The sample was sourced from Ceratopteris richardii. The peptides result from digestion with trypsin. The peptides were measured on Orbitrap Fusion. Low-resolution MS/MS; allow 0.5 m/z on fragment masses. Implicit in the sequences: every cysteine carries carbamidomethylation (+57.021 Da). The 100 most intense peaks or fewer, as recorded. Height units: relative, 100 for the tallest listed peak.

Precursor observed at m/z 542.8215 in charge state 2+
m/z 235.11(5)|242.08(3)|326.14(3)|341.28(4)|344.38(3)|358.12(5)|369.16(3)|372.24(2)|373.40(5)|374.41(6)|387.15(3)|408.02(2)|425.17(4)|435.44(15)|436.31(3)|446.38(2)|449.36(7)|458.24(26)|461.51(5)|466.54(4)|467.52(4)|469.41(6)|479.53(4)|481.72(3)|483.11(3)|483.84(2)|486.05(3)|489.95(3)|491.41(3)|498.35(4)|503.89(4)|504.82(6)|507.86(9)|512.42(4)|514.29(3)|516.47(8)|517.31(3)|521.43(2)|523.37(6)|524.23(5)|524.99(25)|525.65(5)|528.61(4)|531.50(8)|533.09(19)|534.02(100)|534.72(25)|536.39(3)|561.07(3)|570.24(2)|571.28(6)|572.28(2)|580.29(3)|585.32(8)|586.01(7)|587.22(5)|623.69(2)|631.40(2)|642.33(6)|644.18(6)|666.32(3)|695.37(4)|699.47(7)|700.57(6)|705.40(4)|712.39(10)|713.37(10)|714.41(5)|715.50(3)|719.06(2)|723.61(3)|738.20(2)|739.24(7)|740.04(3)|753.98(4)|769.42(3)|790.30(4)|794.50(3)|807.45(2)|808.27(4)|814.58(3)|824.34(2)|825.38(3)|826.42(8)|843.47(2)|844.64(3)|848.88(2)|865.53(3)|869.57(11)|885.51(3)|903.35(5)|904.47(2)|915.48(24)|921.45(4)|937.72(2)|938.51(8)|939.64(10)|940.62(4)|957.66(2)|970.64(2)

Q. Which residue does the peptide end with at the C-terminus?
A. Lysine (K).

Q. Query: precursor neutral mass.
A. It is 1083.628 Da, since (m/z − 1.00728) × 2 gives that value.

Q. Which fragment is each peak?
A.
ion	m/z
parent-H2O²⁺	534.02
parent-NH3²⁺	534.72
y8²⁺	435.44
y8	869.57
b7	712.39
b9	938.51
y5	585.32
b9-NH3	921.45
b8	825.38
b6-NH3	580.29
y7-H2O	794.50
y9	970.64
b8-H2O	807.45
b4	372.24

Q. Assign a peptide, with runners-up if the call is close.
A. NTGVKPDILK - confident

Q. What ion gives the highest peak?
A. m/z 534.02 is labelled parent-H2O²⁺, which refers to the whole peptide after loss of water.

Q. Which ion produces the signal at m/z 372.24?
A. m/z 372.24: b4, the first 4 residues (NTGV), charge 1+.

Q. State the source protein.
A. 2-oxoglutarate dehydrogenase, mitochondrial (KP509_30G033200, A0A8T2R323), residues 609 to 618.

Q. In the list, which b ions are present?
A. b4, b7, b8 and b9.